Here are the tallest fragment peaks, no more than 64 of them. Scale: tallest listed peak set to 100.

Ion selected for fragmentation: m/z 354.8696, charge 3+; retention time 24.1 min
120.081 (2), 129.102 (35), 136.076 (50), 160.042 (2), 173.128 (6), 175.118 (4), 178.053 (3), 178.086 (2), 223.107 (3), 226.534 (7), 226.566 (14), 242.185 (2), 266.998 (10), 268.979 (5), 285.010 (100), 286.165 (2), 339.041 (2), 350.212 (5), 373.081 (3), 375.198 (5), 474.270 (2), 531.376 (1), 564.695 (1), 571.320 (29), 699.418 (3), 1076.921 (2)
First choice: YSLKPVAER
Estimated probability: 0.99
Formula: C48H79N13O14 | Share of listed intensity explained: 34% | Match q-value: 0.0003 | Protein's organism: Fervidobacterium changbaicum | Neutral mass: 1061.587 Da | Residues whose order the peaks leave open: Y1-L3, A7-E8
Assigned peaks: 136.076 imm(Y), 175.118 y1, 223.107 a2, 286.165 y5++, 350.212 y6++, 375.198 y3, 474.270 y4, 571.320 y5, 699.418 y6

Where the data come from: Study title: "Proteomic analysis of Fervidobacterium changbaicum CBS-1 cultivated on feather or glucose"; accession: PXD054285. The sample analysed here came from Fervidobacterium changbaicum. Sample conditions: strain: CBS-1; genome: CP026721. Proteolysis: trypsin. These spectra were measured on Orbitrap Exploris 480.